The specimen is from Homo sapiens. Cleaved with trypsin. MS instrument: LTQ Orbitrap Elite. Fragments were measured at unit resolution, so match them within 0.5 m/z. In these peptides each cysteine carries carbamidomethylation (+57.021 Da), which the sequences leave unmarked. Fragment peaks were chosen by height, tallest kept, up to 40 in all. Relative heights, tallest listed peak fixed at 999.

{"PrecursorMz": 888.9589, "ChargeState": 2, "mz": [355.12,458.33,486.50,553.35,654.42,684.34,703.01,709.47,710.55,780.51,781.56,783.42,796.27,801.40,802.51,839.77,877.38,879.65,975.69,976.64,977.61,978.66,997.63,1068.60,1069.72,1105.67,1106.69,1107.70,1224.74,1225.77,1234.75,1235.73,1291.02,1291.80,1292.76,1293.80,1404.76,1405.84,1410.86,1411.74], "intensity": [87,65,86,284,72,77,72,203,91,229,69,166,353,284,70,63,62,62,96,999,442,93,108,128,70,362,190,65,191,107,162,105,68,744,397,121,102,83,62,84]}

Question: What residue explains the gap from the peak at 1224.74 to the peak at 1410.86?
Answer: Here the gap is 186.12, a match for tryptophan (W) with its residue mass of 186.08.

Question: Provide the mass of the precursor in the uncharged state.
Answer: 1775.903 Da, found by subtracting 1.00728 from the m/z and multiplying the difference by 2.

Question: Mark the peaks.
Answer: 976.64 [y9], 1291.80 [y12], 977.61 [y9 isotope], 1292.76 [y12 isotope], 1105.67 [y10], 796.27 [y14++], 553.35 [y4], 801.40 [b7], 780.51 [y7], 709.47 [y6], 1224.74 [b12], 1106.69 [y10 isotope], 783.42 [b7-H2O], 1234.75 [y11], 1068.60 [b10], 997.63 [b9], 1225.77 [b12 isotope], 1235.73 [y11 isotope], 1404.76 [y13], 710.55 [y6 isotope], 355.12 [b3-H2O], 486.50 [b4], 1405.84 [y13 isotope], 703.01 [y13++], 654.42 [b6-H2O], 802.51 [b7 isotope], 1069.72 [b10 isotope], 781.56 [y7 isotope], 458.33 [a4], 839.77 [y15++], 1410.86 [b13], 879.65 [y8]

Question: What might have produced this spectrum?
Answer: VSWLGEEPVAGVWSEK(+4)
Certainty: 0.99